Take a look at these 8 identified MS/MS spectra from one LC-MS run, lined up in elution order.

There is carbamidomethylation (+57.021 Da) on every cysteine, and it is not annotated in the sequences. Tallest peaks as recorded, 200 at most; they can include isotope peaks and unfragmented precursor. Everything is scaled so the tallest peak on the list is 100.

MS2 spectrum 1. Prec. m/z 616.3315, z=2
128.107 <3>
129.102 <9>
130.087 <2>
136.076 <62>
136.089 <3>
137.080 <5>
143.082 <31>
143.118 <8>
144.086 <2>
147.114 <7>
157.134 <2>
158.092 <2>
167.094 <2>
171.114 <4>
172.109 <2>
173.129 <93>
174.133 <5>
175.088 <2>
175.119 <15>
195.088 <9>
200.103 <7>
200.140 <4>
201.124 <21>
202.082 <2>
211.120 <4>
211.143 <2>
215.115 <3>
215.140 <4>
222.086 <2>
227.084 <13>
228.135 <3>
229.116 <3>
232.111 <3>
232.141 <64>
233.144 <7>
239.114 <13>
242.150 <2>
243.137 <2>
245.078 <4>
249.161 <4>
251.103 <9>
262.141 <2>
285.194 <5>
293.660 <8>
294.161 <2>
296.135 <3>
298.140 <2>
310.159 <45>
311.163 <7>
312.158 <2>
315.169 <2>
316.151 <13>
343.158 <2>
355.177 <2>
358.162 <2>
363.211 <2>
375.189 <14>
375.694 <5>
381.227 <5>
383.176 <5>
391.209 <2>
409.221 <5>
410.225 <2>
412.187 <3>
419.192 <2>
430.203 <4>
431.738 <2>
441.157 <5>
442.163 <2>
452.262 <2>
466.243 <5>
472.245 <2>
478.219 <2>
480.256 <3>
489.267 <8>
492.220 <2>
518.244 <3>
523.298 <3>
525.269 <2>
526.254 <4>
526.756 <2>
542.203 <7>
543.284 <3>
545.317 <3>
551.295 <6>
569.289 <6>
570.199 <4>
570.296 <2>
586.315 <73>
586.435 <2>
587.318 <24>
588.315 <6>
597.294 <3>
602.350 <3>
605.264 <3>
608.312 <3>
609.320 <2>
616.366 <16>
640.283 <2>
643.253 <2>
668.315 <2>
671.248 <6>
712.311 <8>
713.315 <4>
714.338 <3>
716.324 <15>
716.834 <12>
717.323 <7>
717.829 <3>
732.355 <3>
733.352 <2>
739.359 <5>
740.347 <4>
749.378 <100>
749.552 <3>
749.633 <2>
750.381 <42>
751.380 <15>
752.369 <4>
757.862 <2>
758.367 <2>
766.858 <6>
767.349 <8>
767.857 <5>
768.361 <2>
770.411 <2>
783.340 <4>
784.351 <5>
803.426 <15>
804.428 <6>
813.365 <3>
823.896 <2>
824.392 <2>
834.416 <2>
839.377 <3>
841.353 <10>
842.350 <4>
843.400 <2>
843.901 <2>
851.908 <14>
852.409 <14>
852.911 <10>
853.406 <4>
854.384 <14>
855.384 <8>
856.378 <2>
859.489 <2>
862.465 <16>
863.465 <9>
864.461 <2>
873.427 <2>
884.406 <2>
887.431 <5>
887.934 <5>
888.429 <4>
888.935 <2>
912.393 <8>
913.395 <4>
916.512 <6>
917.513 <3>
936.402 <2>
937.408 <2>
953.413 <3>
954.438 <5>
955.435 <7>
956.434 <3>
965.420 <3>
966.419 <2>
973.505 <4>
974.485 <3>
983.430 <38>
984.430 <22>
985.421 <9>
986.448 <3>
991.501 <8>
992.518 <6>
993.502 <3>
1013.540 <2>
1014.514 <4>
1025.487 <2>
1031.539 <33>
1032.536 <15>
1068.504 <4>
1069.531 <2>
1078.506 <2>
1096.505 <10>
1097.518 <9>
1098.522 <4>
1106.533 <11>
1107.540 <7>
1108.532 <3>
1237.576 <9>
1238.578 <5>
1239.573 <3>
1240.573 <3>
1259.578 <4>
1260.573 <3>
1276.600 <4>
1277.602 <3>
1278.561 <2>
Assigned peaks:
ion	m/z
y1-H2O	129.102
y1-NH3	130.087
y1	147.114
a2	173.129
a2 isotope	174.133
b2	201.124
y2	262.141
b3-H2O	298.140
b3	316.151
y4-NH3	472.245
y4	489.267
y5	602.350
y7	803.426
y7 isotope	804.428
y8	916.512
y8 isotope	917.513
y9-NH3	1014.514
y9	1031.539
y9 isotope	1032.536
Putative peptide: TVDLSNINLDK
Confidence in the match: confident

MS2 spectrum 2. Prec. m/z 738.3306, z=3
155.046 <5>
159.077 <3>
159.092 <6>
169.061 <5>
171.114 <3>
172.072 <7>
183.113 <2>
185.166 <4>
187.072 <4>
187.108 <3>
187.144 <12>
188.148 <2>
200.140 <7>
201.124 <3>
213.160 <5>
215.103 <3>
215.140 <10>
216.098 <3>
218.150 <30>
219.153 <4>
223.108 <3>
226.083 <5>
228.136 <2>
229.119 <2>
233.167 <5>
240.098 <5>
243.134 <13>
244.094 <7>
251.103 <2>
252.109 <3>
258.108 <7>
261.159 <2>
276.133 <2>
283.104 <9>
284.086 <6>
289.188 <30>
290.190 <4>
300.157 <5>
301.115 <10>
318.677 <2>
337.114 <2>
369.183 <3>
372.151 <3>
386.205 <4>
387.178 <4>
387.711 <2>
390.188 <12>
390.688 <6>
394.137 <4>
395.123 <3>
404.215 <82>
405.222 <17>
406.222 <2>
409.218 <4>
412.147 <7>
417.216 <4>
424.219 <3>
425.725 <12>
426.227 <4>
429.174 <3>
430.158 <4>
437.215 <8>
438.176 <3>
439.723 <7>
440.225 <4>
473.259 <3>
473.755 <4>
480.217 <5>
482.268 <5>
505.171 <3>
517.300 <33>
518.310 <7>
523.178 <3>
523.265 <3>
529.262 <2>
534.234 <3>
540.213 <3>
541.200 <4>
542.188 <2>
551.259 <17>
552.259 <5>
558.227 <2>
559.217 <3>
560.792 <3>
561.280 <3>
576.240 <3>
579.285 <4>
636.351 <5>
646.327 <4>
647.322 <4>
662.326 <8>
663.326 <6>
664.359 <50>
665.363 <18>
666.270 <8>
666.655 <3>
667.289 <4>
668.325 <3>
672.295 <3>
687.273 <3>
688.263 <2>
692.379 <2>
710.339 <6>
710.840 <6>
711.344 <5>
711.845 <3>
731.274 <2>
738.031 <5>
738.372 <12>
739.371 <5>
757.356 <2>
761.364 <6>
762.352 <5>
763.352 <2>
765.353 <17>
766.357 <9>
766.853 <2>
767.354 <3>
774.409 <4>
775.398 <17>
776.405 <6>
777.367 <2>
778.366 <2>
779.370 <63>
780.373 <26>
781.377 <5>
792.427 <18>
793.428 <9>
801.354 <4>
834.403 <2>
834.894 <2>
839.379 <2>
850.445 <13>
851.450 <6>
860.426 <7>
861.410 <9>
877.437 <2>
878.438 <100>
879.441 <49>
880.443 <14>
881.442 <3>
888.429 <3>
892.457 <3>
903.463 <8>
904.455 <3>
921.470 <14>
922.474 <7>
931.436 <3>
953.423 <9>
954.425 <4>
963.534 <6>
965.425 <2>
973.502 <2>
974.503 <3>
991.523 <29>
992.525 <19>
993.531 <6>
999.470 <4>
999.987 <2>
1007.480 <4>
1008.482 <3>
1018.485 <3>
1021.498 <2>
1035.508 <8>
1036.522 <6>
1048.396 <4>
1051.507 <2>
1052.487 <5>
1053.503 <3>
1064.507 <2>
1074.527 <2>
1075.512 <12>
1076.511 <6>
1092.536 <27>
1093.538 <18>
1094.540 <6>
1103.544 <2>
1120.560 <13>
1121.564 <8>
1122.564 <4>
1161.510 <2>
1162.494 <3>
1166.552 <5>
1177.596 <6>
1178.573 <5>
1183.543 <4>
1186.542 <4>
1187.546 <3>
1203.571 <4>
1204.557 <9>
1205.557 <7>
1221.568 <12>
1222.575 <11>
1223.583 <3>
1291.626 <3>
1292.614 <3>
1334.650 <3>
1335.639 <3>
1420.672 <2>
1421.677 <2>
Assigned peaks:
ion	m/z
imm(W)	159.092
y2-H2O	200.140
y2-NH3	201.124
y2	218.150
y2 isotope	219.153
a2	223.108
b2	251.103
y3	289.188
y3 isotope	290.190
y5-H2O	529.262
y6	710.339
y6 isotope	711.344
b6	731.274
y7	839.379
y8	953.423
y8 isotope	954.425
b8	1048.396
y9	1052.487
Putative peptide: YSNDNHMWIVNEYEEAAK
Confidence in the match: fairly confident

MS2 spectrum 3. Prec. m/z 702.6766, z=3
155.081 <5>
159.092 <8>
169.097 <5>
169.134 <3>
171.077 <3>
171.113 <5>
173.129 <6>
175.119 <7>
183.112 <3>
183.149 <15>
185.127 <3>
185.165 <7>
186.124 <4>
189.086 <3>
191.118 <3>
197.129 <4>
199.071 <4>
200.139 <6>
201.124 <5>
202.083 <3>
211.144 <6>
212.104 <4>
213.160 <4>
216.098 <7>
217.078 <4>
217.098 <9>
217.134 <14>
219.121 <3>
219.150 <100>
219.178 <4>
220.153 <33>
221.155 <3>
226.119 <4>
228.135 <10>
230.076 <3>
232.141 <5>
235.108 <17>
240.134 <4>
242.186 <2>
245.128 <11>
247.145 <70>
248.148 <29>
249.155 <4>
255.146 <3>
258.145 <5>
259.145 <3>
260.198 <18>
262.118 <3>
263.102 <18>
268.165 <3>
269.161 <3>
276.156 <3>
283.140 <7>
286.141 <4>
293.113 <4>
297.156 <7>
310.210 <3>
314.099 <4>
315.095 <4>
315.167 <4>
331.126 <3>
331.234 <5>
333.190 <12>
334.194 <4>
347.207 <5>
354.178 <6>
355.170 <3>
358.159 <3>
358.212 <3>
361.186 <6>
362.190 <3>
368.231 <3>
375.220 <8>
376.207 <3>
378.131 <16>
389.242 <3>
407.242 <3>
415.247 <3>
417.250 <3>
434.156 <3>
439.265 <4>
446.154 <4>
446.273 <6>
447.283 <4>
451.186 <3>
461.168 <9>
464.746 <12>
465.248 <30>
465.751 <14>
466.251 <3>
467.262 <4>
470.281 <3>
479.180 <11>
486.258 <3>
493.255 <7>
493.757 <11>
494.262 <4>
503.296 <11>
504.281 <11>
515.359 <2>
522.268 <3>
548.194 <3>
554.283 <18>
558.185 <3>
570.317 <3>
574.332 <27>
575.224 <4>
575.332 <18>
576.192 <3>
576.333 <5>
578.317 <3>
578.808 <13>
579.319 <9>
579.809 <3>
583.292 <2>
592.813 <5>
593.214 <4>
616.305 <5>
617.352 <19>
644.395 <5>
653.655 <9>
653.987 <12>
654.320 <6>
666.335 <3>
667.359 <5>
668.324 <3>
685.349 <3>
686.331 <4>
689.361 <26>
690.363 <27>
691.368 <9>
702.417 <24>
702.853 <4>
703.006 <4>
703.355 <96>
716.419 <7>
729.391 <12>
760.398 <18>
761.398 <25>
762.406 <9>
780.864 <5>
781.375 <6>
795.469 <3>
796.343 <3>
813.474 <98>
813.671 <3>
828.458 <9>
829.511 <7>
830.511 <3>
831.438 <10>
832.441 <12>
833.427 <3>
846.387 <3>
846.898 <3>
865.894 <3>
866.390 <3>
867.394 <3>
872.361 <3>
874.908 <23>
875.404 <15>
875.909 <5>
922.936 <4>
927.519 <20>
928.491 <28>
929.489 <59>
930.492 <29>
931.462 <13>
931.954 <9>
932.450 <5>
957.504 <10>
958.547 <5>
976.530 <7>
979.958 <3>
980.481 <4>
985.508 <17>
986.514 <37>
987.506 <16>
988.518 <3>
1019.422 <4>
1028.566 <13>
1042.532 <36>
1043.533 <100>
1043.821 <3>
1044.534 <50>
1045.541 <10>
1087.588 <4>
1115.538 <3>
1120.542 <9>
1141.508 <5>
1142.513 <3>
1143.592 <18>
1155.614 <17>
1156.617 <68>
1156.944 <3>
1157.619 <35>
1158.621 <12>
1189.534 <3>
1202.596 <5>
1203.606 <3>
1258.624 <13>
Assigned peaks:
ion	m/z
a2	217.134
y2-H2O	242.186
b2	245.128
y2	260.198
y3	331.234
b3	358.212
y5	515.359
y11-H2O(2+)	592.813
y6	644.395
y12(2+)	666.335
y14(2+)	780.864
b14(2+)	796.343
y8	829.511
y8 isotope	830.511
y15(2+)	846.387
y16-H2O(2+)	865.894
y16-H2O(2+) isotope	866.390
y16(2+)	874.908
y16(2+) isotope	875.404
y16(2+) 2nd isotope	875.909
y17-NH3(2+)	922.936
y17(2+)	931.462
y9	958.547
y18(2+)	979.958
b9	1019.422
y10	1087.588
Putative peptide: FPLGMNDEDEEGKEALAIK
Confidence in the match: fairly confident
Another precursor seems to contribute: FVLGGPAADAGLTGR (2+), giving y1 175.119, y2 232.141, b2 247.145, y3 333.190, b4 417.250, y4 446.273, y5 503.296, y6 574.332, y8 760.398, y11 985.508, y13 1155.614

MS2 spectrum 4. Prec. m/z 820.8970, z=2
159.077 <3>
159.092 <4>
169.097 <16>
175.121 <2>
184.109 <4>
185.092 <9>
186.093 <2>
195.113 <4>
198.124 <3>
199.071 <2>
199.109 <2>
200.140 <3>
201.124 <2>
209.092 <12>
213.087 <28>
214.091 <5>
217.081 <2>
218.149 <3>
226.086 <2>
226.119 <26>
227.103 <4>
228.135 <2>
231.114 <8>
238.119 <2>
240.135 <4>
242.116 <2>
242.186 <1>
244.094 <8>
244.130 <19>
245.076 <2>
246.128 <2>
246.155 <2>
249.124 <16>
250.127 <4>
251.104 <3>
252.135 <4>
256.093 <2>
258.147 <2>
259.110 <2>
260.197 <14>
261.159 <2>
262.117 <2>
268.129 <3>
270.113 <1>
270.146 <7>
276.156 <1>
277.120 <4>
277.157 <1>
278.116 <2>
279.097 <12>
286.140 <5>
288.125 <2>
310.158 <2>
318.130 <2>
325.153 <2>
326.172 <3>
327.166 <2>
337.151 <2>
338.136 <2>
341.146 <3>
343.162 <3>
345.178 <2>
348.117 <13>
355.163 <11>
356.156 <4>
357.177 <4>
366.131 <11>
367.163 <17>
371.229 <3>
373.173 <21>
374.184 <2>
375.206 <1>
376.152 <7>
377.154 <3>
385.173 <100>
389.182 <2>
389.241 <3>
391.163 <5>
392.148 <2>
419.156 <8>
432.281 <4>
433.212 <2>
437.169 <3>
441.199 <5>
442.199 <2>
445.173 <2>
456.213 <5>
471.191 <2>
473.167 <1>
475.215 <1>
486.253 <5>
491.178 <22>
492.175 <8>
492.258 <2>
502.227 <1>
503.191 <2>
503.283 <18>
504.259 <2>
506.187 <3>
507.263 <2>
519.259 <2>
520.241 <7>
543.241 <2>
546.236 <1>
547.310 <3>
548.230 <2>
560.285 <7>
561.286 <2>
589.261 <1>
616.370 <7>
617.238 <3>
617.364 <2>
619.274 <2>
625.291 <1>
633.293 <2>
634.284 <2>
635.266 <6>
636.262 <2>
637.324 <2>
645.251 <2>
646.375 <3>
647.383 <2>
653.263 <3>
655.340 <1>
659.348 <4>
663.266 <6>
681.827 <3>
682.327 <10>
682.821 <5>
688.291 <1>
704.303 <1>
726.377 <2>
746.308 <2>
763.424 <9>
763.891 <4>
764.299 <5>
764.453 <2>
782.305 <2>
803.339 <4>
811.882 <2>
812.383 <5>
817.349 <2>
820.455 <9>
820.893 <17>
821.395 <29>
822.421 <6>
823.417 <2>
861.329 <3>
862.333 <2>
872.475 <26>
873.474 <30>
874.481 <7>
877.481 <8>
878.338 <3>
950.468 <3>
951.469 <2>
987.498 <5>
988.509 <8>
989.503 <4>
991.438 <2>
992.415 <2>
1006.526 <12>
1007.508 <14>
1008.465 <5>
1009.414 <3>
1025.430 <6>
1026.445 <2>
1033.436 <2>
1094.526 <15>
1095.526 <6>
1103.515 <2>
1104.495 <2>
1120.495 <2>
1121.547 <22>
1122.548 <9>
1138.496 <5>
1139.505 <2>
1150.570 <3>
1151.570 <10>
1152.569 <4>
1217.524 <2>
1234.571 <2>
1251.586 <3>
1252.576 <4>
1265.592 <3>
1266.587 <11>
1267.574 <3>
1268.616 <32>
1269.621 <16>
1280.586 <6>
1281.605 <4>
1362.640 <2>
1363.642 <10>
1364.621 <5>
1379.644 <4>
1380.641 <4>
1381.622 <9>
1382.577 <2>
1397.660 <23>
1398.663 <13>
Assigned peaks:
ion	m/z
b2-H2O	226.119
b2-NH3	227.103
y2-H2O	242.186
b2	244.130
y2	260.197
a3	345.178
b3-H2O	355.163
int(INE)	357.177
y3-H2O	371.229
b3	373.173
int(NFI)	375.206
y3	389.241
int(ENF)	391.163
int(EFD)	392.148
y4-NH3	486.253
b4-H2O	502.227
y4	503.283
int(FDEN)	506.187
b4	520.241
y5	616.370
b5	635.266
b6-H2O	746.308
y6	763.424
b6	764.299
precursor-H2O(2+)	811.882
precursor-NH3(2+)	812.383
precursor(2+)	820.893
precursor(2+) isotope	821.395
b7-NH3	861.329
b7-NH3 isotope	862.333
y7	877.481
y8-H2O	988.509
y8	1006.526
b8	1025.430
b9-H2O	1120.495
y9	1121.547
y9 isotope	1122.548
b9	1138.496
b9 isotope	1139.505
y10-NH3	1251.586
y10	1268.616
y10 isotope	1269.621
y11-H2O	1379.644
y11-NH3	1380.641
y11	1397.660
y11 isotope	1398.663
Putative peptide: DKEFDENFINEIK
Confidence in the match: confident
Another precursor seems to contribute: EFPDYDPEVDTLAK (2+), giving y2 218.149, b2 277.120, y4 432.281, y5 547.310, y6 646.375, y8 872.475, y9 987.498, y10 1150.570, y11 1265.592, y12 1362.640

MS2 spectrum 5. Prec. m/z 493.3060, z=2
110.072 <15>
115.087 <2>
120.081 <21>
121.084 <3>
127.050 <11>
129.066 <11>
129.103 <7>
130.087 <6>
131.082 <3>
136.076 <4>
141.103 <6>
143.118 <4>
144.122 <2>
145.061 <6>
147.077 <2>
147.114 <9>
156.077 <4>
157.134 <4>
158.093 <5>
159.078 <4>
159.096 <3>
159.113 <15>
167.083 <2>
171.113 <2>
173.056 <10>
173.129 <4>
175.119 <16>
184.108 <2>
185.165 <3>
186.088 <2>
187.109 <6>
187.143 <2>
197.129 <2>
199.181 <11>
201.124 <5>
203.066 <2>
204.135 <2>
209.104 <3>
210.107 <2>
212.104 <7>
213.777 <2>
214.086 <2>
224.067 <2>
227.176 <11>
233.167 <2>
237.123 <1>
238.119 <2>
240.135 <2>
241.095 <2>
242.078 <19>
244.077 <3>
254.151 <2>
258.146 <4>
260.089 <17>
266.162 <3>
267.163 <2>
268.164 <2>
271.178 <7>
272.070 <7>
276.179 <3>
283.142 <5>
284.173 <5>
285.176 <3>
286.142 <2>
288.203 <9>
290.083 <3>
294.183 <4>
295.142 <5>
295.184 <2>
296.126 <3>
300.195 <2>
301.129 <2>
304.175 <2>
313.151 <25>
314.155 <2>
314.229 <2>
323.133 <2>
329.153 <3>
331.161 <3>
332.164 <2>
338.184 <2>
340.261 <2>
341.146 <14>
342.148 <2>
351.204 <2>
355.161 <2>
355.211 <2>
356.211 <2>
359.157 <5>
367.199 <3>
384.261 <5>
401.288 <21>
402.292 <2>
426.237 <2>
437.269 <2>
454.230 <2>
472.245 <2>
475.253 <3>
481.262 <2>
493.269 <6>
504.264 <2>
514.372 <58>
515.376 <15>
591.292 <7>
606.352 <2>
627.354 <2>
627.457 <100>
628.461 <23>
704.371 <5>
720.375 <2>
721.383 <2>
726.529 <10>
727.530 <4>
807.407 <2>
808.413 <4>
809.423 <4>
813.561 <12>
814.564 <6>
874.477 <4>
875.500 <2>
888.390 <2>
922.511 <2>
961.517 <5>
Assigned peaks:
ion	m/z
a2	145.061
y1-NH3	158.093
int(SV-CO)	159.113
b2	173.056
y1	175.119
int(SV)	187.109
int(IL-CO)	199.181
int(DS)	203.066
int(IL)	227.176
b3-H2O	242.078
b3	260.089
y2-NH3	271.178
y2	288.203
int(SVI)	300.195
y5(2+)	314.229
a4	331.161
int(ILI)	340.261
b4-H2O	341.146
b4-H2O isotope	342.148
b4	359.157
y3-NH3	384.261
y3	401.288
y3 isotope	402.292
b5-H2O	454.230
b5	472.245
y4	514.372
y4 isotope	515.376
y5	627.457
y5 isotope	628.461
y6	726.529
y6 isotope	727.530
y7	813.561
y7 isotope	814.564
Putative peptide: GDSVILILR
Confidence in the match: confident

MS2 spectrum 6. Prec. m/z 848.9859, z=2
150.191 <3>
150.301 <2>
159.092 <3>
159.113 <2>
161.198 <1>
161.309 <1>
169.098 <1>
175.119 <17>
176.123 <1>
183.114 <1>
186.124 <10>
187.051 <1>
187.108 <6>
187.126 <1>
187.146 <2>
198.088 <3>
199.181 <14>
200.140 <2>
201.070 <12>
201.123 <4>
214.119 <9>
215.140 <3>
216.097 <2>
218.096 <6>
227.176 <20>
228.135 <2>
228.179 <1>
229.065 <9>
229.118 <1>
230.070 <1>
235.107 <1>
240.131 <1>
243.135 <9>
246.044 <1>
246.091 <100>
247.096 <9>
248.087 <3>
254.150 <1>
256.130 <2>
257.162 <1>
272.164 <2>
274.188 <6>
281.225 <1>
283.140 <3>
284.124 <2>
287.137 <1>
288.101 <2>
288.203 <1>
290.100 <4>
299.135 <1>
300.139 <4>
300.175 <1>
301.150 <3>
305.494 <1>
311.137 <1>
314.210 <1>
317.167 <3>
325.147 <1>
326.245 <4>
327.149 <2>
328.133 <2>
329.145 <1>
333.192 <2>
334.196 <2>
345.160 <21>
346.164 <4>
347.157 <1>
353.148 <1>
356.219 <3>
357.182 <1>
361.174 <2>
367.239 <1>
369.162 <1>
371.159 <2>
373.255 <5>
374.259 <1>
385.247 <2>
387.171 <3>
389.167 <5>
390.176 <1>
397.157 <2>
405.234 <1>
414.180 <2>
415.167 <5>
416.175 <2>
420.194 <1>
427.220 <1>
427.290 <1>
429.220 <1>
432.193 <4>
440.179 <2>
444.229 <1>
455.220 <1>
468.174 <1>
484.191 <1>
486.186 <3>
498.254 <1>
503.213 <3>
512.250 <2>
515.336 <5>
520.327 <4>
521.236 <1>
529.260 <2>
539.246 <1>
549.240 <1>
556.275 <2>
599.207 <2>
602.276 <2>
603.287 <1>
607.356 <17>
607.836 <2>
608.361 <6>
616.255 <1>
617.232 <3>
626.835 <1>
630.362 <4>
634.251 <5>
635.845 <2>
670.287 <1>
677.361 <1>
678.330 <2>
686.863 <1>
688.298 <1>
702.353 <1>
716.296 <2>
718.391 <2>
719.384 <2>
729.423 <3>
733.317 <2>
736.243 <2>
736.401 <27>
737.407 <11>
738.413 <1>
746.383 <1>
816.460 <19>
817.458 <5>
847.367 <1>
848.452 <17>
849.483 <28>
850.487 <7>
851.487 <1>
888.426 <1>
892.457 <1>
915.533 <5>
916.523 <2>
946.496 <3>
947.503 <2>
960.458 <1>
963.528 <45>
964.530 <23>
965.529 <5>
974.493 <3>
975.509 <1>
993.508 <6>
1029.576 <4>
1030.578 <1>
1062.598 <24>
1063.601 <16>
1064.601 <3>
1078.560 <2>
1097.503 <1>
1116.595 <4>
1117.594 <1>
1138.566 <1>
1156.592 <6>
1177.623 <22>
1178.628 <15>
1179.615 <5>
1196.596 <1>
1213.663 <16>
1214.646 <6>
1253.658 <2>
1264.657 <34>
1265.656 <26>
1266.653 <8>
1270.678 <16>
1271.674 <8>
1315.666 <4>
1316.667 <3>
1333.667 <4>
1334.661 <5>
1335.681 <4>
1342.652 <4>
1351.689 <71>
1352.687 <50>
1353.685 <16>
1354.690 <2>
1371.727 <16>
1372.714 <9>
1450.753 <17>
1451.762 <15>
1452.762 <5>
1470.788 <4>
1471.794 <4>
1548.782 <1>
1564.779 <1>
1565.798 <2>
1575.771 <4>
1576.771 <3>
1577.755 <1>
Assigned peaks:
ion	m/z
y1	175.119
y1 isotope	176.123
a2	199.181
b2	227.176
b2 isotope	228.179
y2	288.203
b3	326.245
b4	427.290
y4	515.336
y12-H2O(2+)	626.835
y5	630.362
y12(2+)	635.845
y13-H2O(2+)	677.361
y6	729.423
y7	816.460
y7 isotope	817.458
y8	915.533
y9	1029.576
y9 isotope	1030.578
y10	1116.595
y10 isotope	1117.594
y11	1213.663
y12-NH3	1253.658
y12	1270.678
y12 isotope	1271.674
y13	1371.727
y14	1470.788
y14 isotope	1471.794
Putative peptide: ILVTGPSNVSVDNILR
Confidence in the match: confident
Another precursor seems to contribute: MNVSSDVNIESFVVR (2+), giving b2 246.091, y2 274.188, b3 345.160, y3 373.255, b4 432.193, y4 520.327, y5 607.356, b6 634.251, b7 733.317, y6 736.401, b8 847.367, y7 849.483, y8 963.528, y9 1062.598, y10 1177.623, y11 1264.657, y12 1351.689, y13 1450.753

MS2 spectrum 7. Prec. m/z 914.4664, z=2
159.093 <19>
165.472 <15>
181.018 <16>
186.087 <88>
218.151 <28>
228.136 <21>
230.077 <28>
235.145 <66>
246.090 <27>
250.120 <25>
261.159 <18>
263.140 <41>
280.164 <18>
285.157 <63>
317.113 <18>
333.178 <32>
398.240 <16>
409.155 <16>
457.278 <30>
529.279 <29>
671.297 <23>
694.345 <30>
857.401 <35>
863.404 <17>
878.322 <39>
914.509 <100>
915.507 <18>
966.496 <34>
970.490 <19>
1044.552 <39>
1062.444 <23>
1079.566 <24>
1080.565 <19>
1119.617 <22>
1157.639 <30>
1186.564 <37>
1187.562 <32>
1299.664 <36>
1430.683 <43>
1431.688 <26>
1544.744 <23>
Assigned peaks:
ion	m/z
b2	186.087
b3	285.157
b4	398.240
b5	529.279
y6	694.345
y7	857.401
y8	970.490
y10	1186.564
y10 isotope	1187.562
y11	1299.664
y12	1430.683
y12 isotope	1431.688
Putative peptide: ANVIMISELYGEDVFK
Confidence in the match: confident

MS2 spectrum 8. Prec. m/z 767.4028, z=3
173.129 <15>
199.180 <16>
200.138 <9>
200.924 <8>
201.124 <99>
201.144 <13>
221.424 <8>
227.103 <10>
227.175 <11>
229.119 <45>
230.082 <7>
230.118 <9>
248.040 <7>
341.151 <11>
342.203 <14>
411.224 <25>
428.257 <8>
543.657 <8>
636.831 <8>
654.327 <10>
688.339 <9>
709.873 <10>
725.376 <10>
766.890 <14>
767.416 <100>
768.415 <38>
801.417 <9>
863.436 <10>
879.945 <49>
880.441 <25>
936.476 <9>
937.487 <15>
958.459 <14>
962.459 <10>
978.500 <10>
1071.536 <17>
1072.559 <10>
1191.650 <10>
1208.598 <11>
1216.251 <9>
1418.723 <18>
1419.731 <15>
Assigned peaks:
ion	m/z
int(IL-CO)	199.180
a2	201.124
int(PE)	227.103
int(IL)	227.175
b2	229.119
b3	342.203
b4-H2O	411.224
int(PENPLH)	688.339
y11(2+)	709.873
y14(2+)	879.945
y14(2+) isotope	880.441
y15(2+)	936.476
y7	958.459
y8	1071.536
y9	1208.598
y11	1418.723
y11 isotope	1419.731
Putative peptide: DILSLPENPLHLYELENYK
Confidence in the match: fairly confident

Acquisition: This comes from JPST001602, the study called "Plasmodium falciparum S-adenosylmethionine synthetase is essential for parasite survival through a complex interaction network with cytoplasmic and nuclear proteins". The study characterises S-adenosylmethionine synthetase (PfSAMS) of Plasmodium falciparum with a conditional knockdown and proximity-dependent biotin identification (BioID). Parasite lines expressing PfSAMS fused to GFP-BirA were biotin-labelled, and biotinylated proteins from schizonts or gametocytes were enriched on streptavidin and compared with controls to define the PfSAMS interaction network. The sample: organism: Plasmodium falciparum; strain: NF54; extract: streptavidin pull-down of biotinylated proteins; method: nanoLC-MS/MS Orbitrap Exploris 480 DDA positive mode. Digestion enzyme: trypsin. Which fragmentation method? HCD.